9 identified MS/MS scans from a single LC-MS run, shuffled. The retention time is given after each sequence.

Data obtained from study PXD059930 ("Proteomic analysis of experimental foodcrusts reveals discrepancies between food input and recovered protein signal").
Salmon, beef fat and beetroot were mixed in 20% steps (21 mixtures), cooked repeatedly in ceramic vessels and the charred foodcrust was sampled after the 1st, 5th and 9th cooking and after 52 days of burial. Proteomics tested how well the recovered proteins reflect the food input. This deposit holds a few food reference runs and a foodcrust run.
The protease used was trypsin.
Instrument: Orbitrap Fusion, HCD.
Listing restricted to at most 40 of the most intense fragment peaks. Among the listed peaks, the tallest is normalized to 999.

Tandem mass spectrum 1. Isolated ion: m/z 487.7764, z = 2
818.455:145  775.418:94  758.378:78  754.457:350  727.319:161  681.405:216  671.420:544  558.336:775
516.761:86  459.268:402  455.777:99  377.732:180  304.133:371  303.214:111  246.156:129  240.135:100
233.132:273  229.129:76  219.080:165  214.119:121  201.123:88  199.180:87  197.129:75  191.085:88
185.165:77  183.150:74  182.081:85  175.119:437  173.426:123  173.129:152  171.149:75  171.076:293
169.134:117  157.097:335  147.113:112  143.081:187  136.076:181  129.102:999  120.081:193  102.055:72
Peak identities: y1 +R 175.119, y2 +A 246.156, y4 +NV 459.268, y5 +V 558.336, y6 +I 671.420, y7 +M[Oxidation] 818.455, b2 +GV 157.097, b3 +M[Oxidation] 304.133, y2-NH3 229.129, y7-CH4SO 754.457, b3-CH4SO 240.135, a2 129.102, prec-CH4SO^2+ 455.777, internal VN 214.119
Leading candidate: GVM[Oxidation]IVNVAR (99%)
RT (min): 31.4

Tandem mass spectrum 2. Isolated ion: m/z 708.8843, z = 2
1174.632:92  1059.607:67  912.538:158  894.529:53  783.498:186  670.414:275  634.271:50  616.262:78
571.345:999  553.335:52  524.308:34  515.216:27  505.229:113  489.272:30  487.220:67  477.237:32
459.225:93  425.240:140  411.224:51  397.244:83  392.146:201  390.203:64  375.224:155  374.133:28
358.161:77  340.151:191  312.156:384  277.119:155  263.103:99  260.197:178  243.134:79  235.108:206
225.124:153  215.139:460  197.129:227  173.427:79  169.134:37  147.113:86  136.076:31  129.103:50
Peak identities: y1 +K 147.113, y2 +L 260.197, y3 +D 375.224, y5 +PV 571.345, y6 +V 670.414, y7 +L 783.498, y8 +E 912.538, y9 +F 1059.607, y10 +D 1174.632, b2 +EL 243.134, b3 +D 358.161, b4 +F 505.229, b5 +E 634.271, y1-H2O 129.103, y5-H2O 553.335, y8-H2O 894.529, b2-H2O 225.124, b3-H2O 340.151, b4-H2O 487.220, b5-H2O 616.262, a2 215.139, a4 477.237, internal VP-CO 169.134, internal VP 197.129, internal DF-CO 235.108, internal DF 263.103, internal FE 277.119, internal PVD 312.156, internal DFE-H2O 374.133, internal FEL 390.203, internal DFE 392.146, internal VPVD 411.224, internal PVDL 425.240, internal FELV 489.272
Leading candidate: ELDFELVPVDLK (99%)
RT (min): 47.4

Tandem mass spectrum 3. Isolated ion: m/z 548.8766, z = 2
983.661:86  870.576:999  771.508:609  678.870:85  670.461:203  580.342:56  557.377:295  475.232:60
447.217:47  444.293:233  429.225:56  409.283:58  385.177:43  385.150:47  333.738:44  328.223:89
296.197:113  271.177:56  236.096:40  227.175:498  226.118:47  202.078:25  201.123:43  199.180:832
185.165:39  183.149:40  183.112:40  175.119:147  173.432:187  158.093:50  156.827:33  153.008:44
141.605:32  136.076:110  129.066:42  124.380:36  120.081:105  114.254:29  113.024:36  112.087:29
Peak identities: y1 +R 175.119, y4 +GVL 444.293, y5 +L 557.377, y6 +L 670.461, y7 +T 771.508, y8 +V 870.576, y9 +I 983.661, b2 +II 227.175, y1-NH3 158.093, y2-NH3 271.177, b4-H2O 409.283, a2 199.180, internal VT-H2O 183.112, internal VT 201.123, internal TLL 328.223, imm(R-NH3) 112.087
Leading candidate: IIVTLLGVLR (99%)
RT (min): 47.5

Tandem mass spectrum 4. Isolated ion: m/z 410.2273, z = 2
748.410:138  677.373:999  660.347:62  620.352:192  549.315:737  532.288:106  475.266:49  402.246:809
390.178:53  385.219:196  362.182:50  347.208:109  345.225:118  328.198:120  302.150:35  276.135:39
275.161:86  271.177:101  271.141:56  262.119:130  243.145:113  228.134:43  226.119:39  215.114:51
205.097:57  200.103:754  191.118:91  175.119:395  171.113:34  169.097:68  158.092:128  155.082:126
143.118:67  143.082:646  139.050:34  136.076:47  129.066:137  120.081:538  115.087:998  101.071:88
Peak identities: y1 +R 175.119, y3 +GI 345.225, y4 +G 402.246, y5 +F 549.315, y5^2+ 275.161, y6 +A 620.352, y7 +G 677.373, y8 +A 748.410, b2 +AA 143.082, b3 +G 200.103, b4 +A 271.141, y1-NH3 158.092, y2-NH3 271.177, y3-NH3 328.198, y4-NH3 385.219, y5-NH3 532.288, y7-NH3 660.347, a2 115.087, a4 243.145, internal AG-CO 101.071, internal AG 129.066, internal GI-CO 143.118, internal GI 171.113, internal FG 205.097, internal GGI 228.134, internal FGG 262.119, internal GAF 276.135, imm(F) 120.081
Leading candidate: AAGAFGGIR (99%)
RT (min): 30.4

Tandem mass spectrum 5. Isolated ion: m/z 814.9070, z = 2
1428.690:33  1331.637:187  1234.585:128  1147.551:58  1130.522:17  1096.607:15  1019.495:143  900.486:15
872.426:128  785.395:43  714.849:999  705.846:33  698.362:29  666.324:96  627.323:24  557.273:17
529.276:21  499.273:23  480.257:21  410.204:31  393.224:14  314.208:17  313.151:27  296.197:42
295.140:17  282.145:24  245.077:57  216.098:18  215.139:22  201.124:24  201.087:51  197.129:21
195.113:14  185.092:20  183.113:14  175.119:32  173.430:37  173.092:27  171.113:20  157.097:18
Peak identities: y1 +R 175.119, y3 +FA 393.224, y4 +S 480.257, y5 +F 627.323, y6 +A 698.362, y7 +S 785.395, y8 +S 872.426, y9 +F 1019.495, y10 +Q 1147.551, y11 +S 1234.585, y12 +P 1331.637, y12^2+ 666.324, y13 +P 1428.690, y13^2+ 714.849, b2 +IS 201.124, y10-NH3 1130.522, y13-H2O^2+ 705.846, b2-H2O 183.113, internal SP-CO 157.097, internal SP 185.092, internal PP 195.113, internal SQ 216.098, internal SPP 282.145, internal PSQ-H2O 295.140, internal PSQ 313.151, internal PPSQ 410.204, internal PPSQF 557.273
Leading candidate: ISPPSQFSSAFSFAR (99%)
RT (min): 42.8

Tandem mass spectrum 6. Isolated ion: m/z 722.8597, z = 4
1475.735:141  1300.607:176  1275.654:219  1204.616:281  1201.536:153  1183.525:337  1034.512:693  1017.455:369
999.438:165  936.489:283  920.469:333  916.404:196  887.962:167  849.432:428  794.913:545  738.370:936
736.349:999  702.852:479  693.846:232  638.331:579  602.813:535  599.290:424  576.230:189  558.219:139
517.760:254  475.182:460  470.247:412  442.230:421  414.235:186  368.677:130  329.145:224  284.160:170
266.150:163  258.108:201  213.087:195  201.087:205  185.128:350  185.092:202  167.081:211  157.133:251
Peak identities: y4 470.247, y5 +E 599.290, y6 +H 736.349, y6^2+ 368.677, y7 +I 849.432, y8 +A 920.469, y9 +N 1034.512, y9^2+ 517.760, y11 +GI 1204.616, y11^2+ 602.813, y12 +A 1275.654, y12^2+ 638.331, y13^2+ +E 702.852, y14 +A 1475.735, y14^2+ 738.370, y15^2+ +I 794.913, y17^2+ +SV 887.962, y18^2+ +P 936.489, b2 +LA 185.128, b5 +AGE 442.230, b9 916.404, b10 +T 1017.455, b12 +PS 1201.536, b13 +V 1300.607, y13-H2O^2+ 693.846, b10-H2O 999.438, b12-H2O 1183.525, a2 157.133, a5 414.235, internal PS-H2O 167.081, internal PS 185.092, internal AE 201.087, internal PD 213.087, internal AGE 258.108, internal PSV-H2O 266.150, internal PSV 284.160, internal AAGE 329.145, internal PDFD 475.182, internal PDFDT 576.230
Leading candidate: LAAGEPDFDTPSVIAEAGINAIHEGHTR (99%)
RT (min): 41.8

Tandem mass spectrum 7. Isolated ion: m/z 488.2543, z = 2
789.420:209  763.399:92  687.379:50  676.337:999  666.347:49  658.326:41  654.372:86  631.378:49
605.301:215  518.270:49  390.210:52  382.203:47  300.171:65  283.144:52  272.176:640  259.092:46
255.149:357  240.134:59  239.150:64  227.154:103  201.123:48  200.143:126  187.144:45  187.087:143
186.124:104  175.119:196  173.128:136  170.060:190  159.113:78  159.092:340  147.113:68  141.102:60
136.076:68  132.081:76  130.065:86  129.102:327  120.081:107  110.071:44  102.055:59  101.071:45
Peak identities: y1 +R 175.119, y3 +TN 390.210, y4 +Q 518.270, y5 +S 605.301, y6 +A 676.337, y7 +I 789.420, b2 +WI 300.171, y6-H2O 658.326, a2 272.176, imm(Q) 101.071, imm(W) 159.092
Leading candidate: WIASQTNR (99%)
RT (min): 28.9

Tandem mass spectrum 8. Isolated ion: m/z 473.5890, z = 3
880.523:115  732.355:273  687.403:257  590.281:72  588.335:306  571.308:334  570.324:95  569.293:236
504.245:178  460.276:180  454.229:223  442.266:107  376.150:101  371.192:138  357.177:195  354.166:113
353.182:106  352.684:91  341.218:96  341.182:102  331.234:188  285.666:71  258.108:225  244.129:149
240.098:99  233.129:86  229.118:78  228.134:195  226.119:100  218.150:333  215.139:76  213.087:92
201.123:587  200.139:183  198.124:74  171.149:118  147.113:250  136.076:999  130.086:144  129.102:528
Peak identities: y1 +K 147.113, y2 +A 218.150, y3 +I 331.234, y4 +E 460.276, y5 +Q 588.335, y6 +V 687.403, b2 +DI 229.118, b5 +KDP 569.293, b6 +Y 732.355, y1-H2O 129.102, y1-NH3 130.086, y2-H2O 200.139, y4-H2O 442.266, y5-H2O 570.324, y5-NH3 571.308, y5-H2O^2+ 285.666, b4-H2O 454.229, a2 201.123, internal DP 213.087, internal VQ 228.134, internal QE-H2O 240.098, internal KD 244.129, internal QE 258.108, internal KDP 341.182, internal QEI-H2O 353.182, internal VQE 357.177, internal QEI 371.192, internal DPY 376.150, internal KDPY 504.245, imm(Y) 136.076
Leading candidate: DIKDPYVQEIAK (99%)
RT (min): 33.2

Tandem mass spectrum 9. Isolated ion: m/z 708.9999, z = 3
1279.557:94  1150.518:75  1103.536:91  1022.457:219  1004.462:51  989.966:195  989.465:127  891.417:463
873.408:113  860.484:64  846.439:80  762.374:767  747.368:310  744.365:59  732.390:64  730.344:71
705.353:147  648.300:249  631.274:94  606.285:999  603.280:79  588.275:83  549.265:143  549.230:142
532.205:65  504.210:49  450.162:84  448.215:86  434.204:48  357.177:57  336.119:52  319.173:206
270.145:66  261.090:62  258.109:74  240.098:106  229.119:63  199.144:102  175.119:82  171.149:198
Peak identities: y1 +R 175.119, y3 +SG 319.173, y4 +E 448.215, y5 +T 549.265, y6 +G 606.285, y7 +V 705.353, y8 +G 762.374, y9 +E 891.417, y10 +M 1022.457, y11 +Q 1150.518, y12 +E 1279.557, b2 +VV 199.144, b6 648.300, b7 +V 747.368, b8 +V 846.439, b10 +EQ 1103.536, y6-H2O 588.275, y8-H2O 744.365, y9-H2O 873.408, b6-NH3 631.274, b7-NH3 730.344, a2 171.149, internal VE 229.119, internal EQ-H2O 240.098, internal EQ 258.109, internal ME 261.090, internal DGY 336.119, internal VEQ 357.177, internal GYNV 434.204, internal DGYN 450.162
Leading candidate: VVDGYNVVEQMEGVGTESGR (99%)
RT (min): 41.7